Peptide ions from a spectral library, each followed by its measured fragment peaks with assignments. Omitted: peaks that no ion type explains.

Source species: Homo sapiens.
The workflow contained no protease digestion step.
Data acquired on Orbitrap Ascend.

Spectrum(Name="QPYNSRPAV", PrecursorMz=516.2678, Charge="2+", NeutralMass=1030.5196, m_z=[136.076, 208.108, 209.092, 286.176, 395.198, 442.277, 529.310, 626.326, 643.353, 728.345, 729.333, 789.392, 806.417, 897.422, 903.469, 914.449], intensity=[60, 30, 32, 28, 10, 22, 56, 20, 58, 8, 45, 25, 100, 23, 6, 46], label=["immonium Y", "b(2)-H2O", "b(2)-NH3", "y(3)", "y(7)-NH3++", "y(4)", "y(5)", "y(6)-NH3", "y(6)", "b(6)-H2O", "b(6)-NH3", "y(7)-NH3", "y(7)", "b(8)-NH3", "y(8)", "b(8)"])
Posterior probability: 0.99